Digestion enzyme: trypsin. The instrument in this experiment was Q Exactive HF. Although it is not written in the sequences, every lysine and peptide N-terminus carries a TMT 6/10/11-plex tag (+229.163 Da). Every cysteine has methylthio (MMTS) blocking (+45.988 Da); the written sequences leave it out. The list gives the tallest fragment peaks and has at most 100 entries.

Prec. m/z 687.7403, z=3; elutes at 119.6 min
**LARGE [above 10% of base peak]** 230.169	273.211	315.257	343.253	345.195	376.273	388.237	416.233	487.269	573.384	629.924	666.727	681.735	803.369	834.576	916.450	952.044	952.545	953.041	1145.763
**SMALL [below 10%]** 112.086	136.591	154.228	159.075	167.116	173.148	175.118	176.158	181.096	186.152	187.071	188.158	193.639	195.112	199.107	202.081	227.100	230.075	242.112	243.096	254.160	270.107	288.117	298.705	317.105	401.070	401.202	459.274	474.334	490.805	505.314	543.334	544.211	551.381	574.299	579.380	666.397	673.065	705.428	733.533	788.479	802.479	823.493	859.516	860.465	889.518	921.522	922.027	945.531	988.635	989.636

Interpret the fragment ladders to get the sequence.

The 3+ precursor at m/z 687.7403 corresponds to a neutral mass of 2060.199 Da.

y series, C-terminal residue first, counted from water plus a proton (19.018):
y1 376.273: +357.255 = K(+229.16)
y2 733.533: +357.260 = K(+229.16)
y3 834.576: +101.043 = T
y 1145.763: +311.187 = residues not identified by this step
From the last y ion up to MH+: 915.44 = residues not identified by this step

Reading from the N-terminal end, the b series starts at a proton (1.007):
b1 345.195: +344.188 = D with the terminal +229.16
b2 416.233: +71.038 = A
b3 487.269: +71.036 = A
b4 574.299: +87.030 = S
b6 803.369: +229.070 = tentatively D + N, order unknown
b7 916.450: +113.081 = L/I

Partial sequence: DAAS<gap 229.070>L<gap 311.187>TKK. L stands for leucine or isoleucine, which have the same mass.

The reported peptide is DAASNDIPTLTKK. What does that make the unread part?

229.070 Da is ND, whose residues add up to 229.070.
311.187 Da is PTL, whose residues add up to 311.185.
Total: 2060.209 Da calculated, 2060.199 Da from the precursor.

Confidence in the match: 99%
Matched peaks: y1 = 376.273; y2 = 733.533; y3 = 834.576; y4^2+ = 474.334; y6 = 1145.763; y6^2+ = 573.384; y7^2+ = 629.924; y11^2+ = 823.493; b1 = 345.195; b2 = 416.233; b3 = 487.269; b4 = 574.299; b6 = 803.369; b7 = 916.450; a2 = 388.237; a3 = 459.274; prec-H2O^3+ = 681.735; int AS = 159.075; int PT-H2O = 181.096; int PT = 199.107; int SN = 202.081; int ND = 230.075; int SND = 317.105; cleaved tag = 230.169